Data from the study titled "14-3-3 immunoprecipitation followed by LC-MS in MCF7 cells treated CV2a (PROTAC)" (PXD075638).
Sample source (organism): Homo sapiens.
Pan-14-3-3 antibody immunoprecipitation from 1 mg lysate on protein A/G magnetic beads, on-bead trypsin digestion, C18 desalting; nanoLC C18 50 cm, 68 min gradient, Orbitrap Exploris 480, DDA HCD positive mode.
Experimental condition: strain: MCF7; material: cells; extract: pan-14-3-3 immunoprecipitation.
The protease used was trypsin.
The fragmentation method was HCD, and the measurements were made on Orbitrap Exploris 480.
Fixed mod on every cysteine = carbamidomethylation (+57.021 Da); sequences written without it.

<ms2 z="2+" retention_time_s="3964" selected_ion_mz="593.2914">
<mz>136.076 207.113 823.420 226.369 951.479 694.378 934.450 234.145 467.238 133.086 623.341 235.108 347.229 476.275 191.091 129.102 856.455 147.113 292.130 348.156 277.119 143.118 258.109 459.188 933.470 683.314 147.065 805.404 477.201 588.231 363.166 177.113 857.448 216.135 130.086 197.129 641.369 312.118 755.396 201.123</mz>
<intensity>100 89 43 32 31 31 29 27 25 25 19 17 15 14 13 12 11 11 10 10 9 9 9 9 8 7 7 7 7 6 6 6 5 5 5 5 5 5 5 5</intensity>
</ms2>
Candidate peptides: {"AYQEAFEISK": "very strong"}
Theoretical neutral mass: 1184.5714 Da | Intensity explained: 78% | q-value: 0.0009 | Measured neutral mass: 1184.568 Da | Peptide ends: one end was not made by the enzyme
Ion assignments: y1-H2O (129.102); y1-NH3 (130.086); immonium Y (136.076); y1 (147.113); internal-IS (201.123); a2 (207.113); y2-H2O (216.135); y2 (234.145); b2 (235.108); internal-QE (258.109); internal-FE (277.119); internal-YQ (292.130); y3 (347.229); internal-EAF (348.156); b3 (363.166); y8-H2O++ (467.238); y4 (476.275); internal-EAFE (477.201); y5 (623.341); y6 (694.378); y7-H2O (805.404); y7 (823.420); y8-H2O (933.470); y8-NH3 (934.450); y8 (951.479)